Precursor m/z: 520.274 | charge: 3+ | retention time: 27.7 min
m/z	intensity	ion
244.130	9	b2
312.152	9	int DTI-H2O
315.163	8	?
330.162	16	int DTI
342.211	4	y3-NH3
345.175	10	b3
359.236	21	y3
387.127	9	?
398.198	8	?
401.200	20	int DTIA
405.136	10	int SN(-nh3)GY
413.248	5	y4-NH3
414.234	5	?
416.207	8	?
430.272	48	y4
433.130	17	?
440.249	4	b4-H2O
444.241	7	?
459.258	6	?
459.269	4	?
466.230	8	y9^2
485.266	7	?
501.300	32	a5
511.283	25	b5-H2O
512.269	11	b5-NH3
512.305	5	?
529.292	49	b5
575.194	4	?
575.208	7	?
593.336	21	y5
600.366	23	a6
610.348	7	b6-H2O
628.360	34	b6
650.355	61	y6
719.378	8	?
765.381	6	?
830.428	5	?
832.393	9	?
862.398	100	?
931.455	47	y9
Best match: KDTIAVPSN(-nh3)GYAAIR
Probability correct: 70%

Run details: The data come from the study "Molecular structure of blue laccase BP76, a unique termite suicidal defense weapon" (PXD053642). The sample was prepared from Neocapritermes taracua. Protease for the digest: trypsin. Analysis was carried out on timsTOF SCP.